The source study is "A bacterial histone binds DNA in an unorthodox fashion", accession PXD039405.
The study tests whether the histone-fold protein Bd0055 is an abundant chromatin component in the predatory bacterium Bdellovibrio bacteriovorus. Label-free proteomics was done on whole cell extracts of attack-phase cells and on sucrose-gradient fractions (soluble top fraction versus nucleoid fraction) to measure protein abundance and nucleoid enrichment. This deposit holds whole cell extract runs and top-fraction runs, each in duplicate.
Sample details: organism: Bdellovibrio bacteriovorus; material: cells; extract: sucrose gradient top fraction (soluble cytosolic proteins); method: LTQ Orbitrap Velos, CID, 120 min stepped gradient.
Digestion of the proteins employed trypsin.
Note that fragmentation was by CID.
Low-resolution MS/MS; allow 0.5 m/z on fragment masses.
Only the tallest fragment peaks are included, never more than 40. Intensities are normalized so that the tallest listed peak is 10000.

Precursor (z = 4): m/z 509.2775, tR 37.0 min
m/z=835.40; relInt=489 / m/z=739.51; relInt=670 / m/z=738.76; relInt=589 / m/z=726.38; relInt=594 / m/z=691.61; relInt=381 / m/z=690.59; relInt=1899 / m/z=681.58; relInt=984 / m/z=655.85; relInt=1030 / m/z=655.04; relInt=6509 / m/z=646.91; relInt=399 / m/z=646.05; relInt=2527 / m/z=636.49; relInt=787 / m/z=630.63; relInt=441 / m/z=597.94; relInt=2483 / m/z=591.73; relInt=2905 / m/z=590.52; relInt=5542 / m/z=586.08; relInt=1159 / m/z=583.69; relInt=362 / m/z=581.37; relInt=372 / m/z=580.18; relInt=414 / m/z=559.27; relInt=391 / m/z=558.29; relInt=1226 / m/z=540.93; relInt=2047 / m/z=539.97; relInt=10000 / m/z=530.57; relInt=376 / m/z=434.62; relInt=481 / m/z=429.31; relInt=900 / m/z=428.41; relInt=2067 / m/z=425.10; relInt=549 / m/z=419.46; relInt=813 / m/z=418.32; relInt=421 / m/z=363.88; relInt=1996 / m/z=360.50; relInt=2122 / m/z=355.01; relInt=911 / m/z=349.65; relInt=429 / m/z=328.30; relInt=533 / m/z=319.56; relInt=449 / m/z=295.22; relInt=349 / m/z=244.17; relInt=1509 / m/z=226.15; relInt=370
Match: KKGDEPAETPLAQAKPEPK, probability 0.99
PTMs: none
Matched intensity: 69%
Backbone bonds with an ion: 6 of 18
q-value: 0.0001
Protein match: PilZ domain-containing protein (Bd0378, Q6MQT2)
Position in protein: 154-172
Organism: Bdellovibrio bacteriovorus
Measured neutral mass: 2033.081 Da
Stretches of unproven order: K1-E5, P10-E17, P18-K19
Peak identities:
* 226.15 = y2-H2O
* 244.17 = y2
* 360.50 = y10(3+)
* 363.88 = b7(2+)
* 428.41 = b8(2+)
* 539.97 = y10(2+)
* 558.29 = b5
* 559.27 = b5 isotope
* 590.52 = y11(2+)
* 597.94 = b17(3+)
* 646.05 = y12-H2O(2+)
* 655.04 = y12(2+)
* 681.58 = y13-H2O(2+)
* 690.59 = y13(2+)
* 726.38 = b7